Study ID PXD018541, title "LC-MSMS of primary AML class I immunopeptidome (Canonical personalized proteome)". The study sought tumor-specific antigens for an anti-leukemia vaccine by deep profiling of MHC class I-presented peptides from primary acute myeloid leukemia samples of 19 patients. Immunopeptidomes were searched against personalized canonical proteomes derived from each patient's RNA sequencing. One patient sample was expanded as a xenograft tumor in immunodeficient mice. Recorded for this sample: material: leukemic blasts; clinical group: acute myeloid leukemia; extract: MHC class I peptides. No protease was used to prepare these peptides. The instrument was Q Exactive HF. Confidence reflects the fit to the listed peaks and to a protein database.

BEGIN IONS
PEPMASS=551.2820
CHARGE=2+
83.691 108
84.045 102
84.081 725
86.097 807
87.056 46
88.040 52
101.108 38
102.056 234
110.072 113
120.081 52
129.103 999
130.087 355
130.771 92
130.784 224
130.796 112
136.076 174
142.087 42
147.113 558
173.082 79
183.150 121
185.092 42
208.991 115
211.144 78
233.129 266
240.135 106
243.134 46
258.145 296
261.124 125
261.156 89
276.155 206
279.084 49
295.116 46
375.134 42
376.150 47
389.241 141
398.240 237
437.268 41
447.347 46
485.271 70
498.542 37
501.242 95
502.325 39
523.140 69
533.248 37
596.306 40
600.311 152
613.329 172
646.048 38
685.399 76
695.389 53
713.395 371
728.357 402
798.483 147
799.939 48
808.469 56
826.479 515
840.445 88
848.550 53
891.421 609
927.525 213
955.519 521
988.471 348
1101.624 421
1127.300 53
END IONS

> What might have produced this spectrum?
- IPYDQSPGPK	firm, 99%

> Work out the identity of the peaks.
84.045 (immonium Q-NH3), 84.081 (immonium K-NH3), 86.097 (immonium L/I), 88.040 (immonium D), 101.108 (immonium K), 129.103 (y1-H2O), 130.087 (y1-NH3), 136.076 (immonium Y), 147.113 (y1), 183.150 (a2), 211.144 (b2), 376.150 (int. PYD), 398.240 (y4), 485.271 (y5), 596.306 (y6-NH3), 613.329 (y6), 728.357 (y7), 891.421 (y8), 988.471 (y9)

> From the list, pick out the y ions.
y1, y4, y5, y6, y7, y8 and y9.

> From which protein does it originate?
Growth hormone-inducible transmembrane protein (GHITM, Q9H3K2), residues 180 to 189.

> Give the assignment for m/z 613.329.
The ion y6 gives the peak at m/z 613.329; it corresponds to the last 6 residues (QSPGPK), charge 1+.

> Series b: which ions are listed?
b2.